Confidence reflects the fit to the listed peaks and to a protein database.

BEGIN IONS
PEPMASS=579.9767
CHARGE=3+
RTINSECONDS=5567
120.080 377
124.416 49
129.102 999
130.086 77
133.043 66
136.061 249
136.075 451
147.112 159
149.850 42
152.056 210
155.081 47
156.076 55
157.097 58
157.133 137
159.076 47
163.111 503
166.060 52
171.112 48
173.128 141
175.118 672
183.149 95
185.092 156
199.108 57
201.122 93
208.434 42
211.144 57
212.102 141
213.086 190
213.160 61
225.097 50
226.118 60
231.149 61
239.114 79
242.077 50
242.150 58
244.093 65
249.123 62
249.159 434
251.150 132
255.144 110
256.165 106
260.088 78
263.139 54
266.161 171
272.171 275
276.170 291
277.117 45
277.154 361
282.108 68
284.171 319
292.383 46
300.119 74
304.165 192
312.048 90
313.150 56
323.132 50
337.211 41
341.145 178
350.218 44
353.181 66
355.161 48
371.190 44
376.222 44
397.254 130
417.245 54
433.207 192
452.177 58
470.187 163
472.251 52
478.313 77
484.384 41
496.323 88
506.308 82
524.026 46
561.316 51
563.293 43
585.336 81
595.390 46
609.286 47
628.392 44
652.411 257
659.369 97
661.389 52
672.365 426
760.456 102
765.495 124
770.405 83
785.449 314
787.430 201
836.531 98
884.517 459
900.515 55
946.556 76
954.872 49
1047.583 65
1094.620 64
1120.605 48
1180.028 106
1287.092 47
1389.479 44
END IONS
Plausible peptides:
1. [Carbamidomethyl]-VFEPNEEALGVVLHK	90%
PTMs: carbamidomethylation on the N-terminus; Elemental formula: C79H124N20O24; Intensity explained: 33%; Bond coverage: 12 of 14; Source protein: Mitochondrial import inner membrane translocase subunit TIM44 (TIMM44, O43615); Residues: 223-237; Organism: Homo sapiens; Measured neutral mass: 1736.908 Da
Explained peaks: 147.112: y1 +K, 284.171: y2 +H, 397.254: y3 +L, 496.323: y4 +V, 595.390: y5 +V, 652.411: y6 +G, 765.495: y7 +L, 836.531: y8 +A, 1094.620: y10 +EE, 157.097: b1 +[Carbamidomethyl]-V, 304.165: b2 +F, 433.207: b3 +E, 130.086: y1-17, 266.161: y2-18, 478.313: y4-18, 129.102: a1, 276.170: a2, 242.150: ALG internal, 256.165: GVV internal, 323.132: EPN-18 internal, 341.145: EPN internal, 350.218: VLH internal, 371.190: EALG internal, 470.187: EPNE internal, 120.080: immonium F

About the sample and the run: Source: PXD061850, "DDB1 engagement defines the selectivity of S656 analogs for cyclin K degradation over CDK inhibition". This one is from Homo sapiens. Sample details: strain: OCI-AML5; material: cells. The protease used was trypsin. Acquired on Q Exactive HF with HCD.